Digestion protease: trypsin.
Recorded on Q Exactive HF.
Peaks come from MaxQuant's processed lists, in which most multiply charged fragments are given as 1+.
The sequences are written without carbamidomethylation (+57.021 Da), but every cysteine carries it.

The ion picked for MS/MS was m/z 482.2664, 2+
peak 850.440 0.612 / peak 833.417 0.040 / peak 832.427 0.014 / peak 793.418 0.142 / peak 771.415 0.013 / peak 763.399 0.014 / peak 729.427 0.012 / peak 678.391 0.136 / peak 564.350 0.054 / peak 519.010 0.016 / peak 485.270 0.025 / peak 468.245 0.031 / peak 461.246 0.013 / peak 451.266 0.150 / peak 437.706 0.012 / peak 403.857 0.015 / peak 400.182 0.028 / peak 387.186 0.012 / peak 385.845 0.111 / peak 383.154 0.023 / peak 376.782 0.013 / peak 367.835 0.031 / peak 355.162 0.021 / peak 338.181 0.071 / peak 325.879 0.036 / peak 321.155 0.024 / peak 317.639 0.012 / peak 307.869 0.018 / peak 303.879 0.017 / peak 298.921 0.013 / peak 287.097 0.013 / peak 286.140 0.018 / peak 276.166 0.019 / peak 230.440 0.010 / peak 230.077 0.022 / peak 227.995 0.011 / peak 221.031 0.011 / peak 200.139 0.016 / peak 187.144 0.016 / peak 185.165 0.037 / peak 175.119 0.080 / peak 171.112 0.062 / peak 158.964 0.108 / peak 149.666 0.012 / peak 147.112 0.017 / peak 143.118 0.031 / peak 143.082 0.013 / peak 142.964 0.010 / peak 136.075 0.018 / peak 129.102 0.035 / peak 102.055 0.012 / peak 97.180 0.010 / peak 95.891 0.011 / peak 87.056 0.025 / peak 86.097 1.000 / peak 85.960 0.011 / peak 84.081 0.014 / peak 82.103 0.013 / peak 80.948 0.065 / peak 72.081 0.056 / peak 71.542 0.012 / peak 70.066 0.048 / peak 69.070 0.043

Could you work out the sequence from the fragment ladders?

The 2+ precursor ion, m/z 482.2664, has neutral mass 962.518 Da.

y series (read from the C-terminus; start 19.018, water plus a proton):
y1 175.119: +156.101 = R
y2 338.181: +163.062 = Y
y3 451.266: +113.085 = L/I
y4 564.350: +113.084 = L/I
y5 678.391: +114.041 = N
y6 793.418: +115.027 = D
y7 850.440: +57.022 = G
Delta (MH+ - last y): 113.09 = L/I

Beginning at a proton (1.007), read the b ions from the N-terminus:
b2 171.112: +170.105 = perhaps A + V, or G + L/I (order unknown)
b3 286.140: +115.028 = D
b4 400.182: +114.042 = N

The matching peptide is IGDNILYR; 962.519 Da is its calculated mass. Note that the steps do not separate L from I.

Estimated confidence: very high, 99%
Peak identities: imm L/I at 86.097; imm N at 87.056; imm Y at 136.075; a2+ at 143.118; b2+ at 171.112; y1+ at 175.119; internal DN at 230.077; b3+ at 286.140; internal GDN at 287.097; y2-NH3+ at 321.155; y2+ at 338.181; b4-NH3+ at 383.154; b4+ at 400.182; y3+ at 451.266; y4+ at 564.350; y5+ at 678.391; y6+ at 793.418; y7-H2O+ at 832.427; y7-NH3+ at 833.417; y7+ at 850.440